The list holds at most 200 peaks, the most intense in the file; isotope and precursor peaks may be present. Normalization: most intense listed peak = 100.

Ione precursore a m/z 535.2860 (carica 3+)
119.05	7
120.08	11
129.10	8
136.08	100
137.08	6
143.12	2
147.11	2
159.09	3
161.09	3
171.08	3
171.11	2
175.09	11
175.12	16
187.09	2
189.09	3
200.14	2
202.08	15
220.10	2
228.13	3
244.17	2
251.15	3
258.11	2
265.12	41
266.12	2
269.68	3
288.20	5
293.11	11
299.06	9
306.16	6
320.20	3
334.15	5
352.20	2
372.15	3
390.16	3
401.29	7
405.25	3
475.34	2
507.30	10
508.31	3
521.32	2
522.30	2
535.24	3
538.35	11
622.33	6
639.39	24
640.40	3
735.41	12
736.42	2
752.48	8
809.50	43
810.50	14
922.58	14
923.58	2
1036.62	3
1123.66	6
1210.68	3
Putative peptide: YETSSNLGITHLIR
Match confidence: high
PTMs: none; Calculated mass: 1602.8366 Da; Mass error: -0.2 ppm; Intensity explained: 73%; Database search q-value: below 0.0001; Taxon: Dreissena polymorpha; Observed mass: 1602.836 Da
Peak labels: 136.08 is immonium Y; 137.08 is immonium Y isotope; 143.12 is internal-LG-CO; 161.09 is internal-TS-CO; 171.08 is internal-TS-H2O; 171.11 is internal-LG; 175.12 is y1; 189.09 is internal-TS; 200.14 is internal-NL-CO; 228.13 is internal-NL; 251.15 is internal-HL; 265.12 is a2; 266.12 is a2 isotope; 269.68 is y4++; 288.20 is y2; 293.11 is b2; 320.20 is y5++; 352.20 is internal-ITH; 390.16 is internal-TSSN; 401.29 is y3; 405.25 is y7++; 521.32 is y4-NH3; 538.35 is y4; 639.39 is y5; 640.40 is y5 isotope; 752.48 is y6; 809.50 is y7; 810.50 is y7 isotope; 922.58 is y8; 923.58 is y8 isotope; 1036.62 is y9; 1123.66 is y10

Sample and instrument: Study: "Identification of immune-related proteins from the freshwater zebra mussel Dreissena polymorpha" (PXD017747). The analysed material came from Dreissena polymorpha. Proteolysis was carried out with trypsin. Spectrometer: Q Exactive HF.